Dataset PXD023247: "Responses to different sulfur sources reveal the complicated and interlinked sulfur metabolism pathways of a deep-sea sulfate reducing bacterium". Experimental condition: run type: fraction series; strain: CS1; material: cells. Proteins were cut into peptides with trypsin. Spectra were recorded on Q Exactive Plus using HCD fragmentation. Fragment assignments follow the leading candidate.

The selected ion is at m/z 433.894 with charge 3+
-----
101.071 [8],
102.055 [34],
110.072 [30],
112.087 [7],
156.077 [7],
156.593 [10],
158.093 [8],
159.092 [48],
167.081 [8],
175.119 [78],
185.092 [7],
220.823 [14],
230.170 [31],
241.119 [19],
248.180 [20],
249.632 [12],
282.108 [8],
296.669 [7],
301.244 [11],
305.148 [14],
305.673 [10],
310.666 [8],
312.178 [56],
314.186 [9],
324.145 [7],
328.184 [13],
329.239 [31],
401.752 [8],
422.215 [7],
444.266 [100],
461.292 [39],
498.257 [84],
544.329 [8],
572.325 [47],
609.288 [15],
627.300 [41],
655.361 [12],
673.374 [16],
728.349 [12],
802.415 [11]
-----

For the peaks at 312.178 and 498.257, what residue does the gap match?
The match is tryptophan (W): gap 186.079, residue mass 186.079.

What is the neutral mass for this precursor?
Subtract 1.00728 from the m/z and multiply the result by 3: 1298.660 Da.

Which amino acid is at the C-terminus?
R = arginine.

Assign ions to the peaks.
y1 +R at 175.119; y2 +H at 312.178; y2++ at 156.593; y3 +W at 498.257; y3++ at 249.632; y4 +E at 627.300; y5 +T at 728.349; b1 +[TMT6plex]-V at 329.239; b2 +D at 444.266; b3 +Q at 572.325; b4 +T at 673.374; b5 +E at 802.415; y1-NH3 at 158.093; y3-NH3++ at 241.119; y4-H2O at 609.288; y4-H2O++ at 305.148; b4-H2O at 655.361; a1 at 301.244; a3 at 544.329; internal-WH at 324.145; immonium Q at 101.071; immonium E at 102.055; immonium H at 110.072; immonium R-NH3 at 112.087; immonium W at 159.092; tag ion at 230.170

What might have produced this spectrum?
[TMT6plex]-VDQTEWHR (confidence 0.99)

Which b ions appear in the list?
b1, b2, b3, b4 and b5.

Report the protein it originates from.
Single-stranded DNA-binding protein (DQK91_13305, A0A6P1ZJ08), residues 48 to 55.

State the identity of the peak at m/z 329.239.
Peak at m/z 329.239, assigned b1: the first residue (V), charge 1+.

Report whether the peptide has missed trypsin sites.
None present.